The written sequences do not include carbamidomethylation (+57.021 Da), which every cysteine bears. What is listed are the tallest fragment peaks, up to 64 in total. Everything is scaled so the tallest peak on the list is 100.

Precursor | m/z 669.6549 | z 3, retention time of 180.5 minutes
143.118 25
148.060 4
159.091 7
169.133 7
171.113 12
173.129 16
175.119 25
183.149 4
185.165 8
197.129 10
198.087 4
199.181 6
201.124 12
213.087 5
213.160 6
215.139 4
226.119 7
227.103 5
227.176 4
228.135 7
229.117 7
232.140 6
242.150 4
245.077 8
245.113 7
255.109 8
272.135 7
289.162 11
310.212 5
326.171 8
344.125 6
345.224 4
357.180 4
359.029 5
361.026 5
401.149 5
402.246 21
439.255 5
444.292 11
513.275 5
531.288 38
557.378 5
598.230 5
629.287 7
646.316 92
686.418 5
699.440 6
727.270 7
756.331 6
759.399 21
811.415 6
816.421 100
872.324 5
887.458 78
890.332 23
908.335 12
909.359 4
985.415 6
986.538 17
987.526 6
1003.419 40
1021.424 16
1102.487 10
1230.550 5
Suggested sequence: GGTGPMDEYLVAGIDEINR
Est. probability: 0.99
Mods: none
Molecular formula: C85H135N23O31S
Share of listed intensity explained: 75%
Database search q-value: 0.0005
Peptide ends: one end was not made by the enzyme
Residues the ladder does not order: G1-L10
Peak assignments: {"175.12": "y1", "289.16": "y2", "402.25": "y3", "531.29": "y4", "646.32": "y5", "759.40": "y6", "816.42": "y7", "887.46": "y8", "1021.42": "b10", "272.14": "y2-NH3", "513.28": "y4-H2O", "629.29": "y5-NH3", "198.09": "b3-H2O", "255.11": "b4-H2O", "598.23": "b7-H2O", "727.27": "b8-H2O", "890.33": "b9-H2O", "1003.42": "b10-H2O", "1102.49": "b11-H2O", "1230.55": "b13-H2O", "143.12": "int(VA-CO)", "171.11": "int(VA)", "185.17": "int(LV-CO)", "201.12": "int(ID-CO)", "213.16": "int(LV)", "228.14": "int(IN)", "229.12": "int(ID)", "242.15": "int(AGI)", "245.08": "int(DE)", "344.13": "int(PMD)", "401.15": "int(GPMD)"}

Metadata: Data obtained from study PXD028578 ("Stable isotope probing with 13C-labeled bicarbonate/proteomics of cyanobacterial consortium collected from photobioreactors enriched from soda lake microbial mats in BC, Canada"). The sample under study is from Phormidium sp. OSCR. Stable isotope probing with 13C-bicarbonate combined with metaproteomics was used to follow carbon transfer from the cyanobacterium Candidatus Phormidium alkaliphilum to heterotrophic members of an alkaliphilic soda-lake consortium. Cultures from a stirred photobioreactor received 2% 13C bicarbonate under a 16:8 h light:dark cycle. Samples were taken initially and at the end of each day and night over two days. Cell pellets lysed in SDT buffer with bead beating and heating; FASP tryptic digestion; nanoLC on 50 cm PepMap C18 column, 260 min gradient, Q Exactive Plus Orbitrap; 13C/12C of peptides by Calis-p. Sample details: material: cell pellet; treatment: 13C-bicarbonate (2% 13C); setting: stirred photobioreactor, 16:8 h light:dark. The protease here was trypsin. The technique used to fragment the peptides was HCD.